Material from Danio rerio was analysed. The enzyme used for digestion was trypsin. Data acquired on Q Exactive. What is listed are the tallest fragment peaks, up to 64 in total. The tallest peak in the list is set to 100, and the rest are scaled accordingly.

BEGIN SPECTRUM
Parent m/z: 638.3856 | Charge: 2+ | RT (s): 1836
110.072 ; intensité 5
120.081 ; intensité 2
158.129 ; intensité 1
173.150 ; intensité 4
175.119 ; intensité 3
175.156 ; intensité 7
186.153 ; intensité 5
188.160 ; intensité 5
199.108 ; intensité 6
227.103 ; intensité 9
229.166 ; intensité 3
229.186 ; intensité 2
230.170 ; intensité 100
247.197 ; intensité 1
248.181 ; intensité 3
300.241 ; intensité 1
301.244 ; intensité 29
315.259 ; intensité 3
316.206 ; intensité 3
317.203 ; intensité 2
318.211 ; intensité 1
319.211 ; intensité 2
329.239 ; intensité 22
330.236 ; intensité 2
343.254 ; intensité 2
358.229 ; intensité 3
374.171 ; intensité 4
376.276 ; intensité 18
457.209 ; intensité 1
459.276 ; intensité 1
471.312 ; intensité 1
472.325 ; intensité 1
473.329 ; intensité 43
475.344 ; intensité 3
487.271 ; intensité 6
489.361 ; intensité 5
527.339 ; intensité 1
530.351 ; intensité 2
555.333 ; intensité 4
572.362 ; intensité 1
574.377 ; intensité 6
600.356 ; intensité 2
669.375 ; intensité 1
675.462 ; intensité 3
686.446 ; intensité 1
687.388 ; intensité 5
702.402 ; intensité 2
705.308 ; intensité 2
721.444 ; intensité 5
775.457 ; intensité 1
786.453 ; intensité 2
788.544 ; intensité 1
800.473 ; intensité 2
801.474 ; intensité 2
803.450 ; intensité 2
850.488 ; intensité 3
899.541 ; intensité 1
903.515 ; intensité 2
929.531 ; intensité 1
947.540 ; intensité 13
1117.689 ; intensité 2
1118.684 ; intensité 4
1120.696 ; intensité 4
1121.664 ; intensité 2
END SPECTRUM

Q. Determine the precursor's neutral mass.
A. It is 1274.757 Da, since (m/z − 1.00728) × 2 gives that value.

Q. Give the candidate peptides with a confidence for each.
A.
1. [+229.1629]-VPEFTPK[+229.1629] - 99%

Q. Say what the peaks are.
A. 120.081 (Imm-F) | 230.170 (whole tag) | 301.244 (a1) | 329.239 (b1) | 374.171 (internal PEF) | 376.276 (y1) | 473.329 (y2) | 527.339 (a3) | 555.333 (b3) | 574.377 (y3) | 702.402 (b4) | 721.444 (y4) | 775.457 (a5) | 803.450 (b5) | 850.488 (y5) | 929.531 (y6-H2O) | 947.540 (y6)

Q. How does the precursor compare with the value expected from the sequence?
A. The calculated value is m/z 638.3893, and the resulting error is -5.8 ppm.

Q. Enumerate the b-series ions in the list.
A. b1, b3, b4 and b5.

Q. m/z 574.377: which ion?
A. Ion: y3. m/z: 574.377. Corresponds to the last 3 residues (TPK), charge 1+.

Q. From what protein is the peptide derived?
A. E1 ubiquitin-activating enzyme (uba1, A0A8M2B975), residues 796 to 802; it is shared, with other genes numbering 1.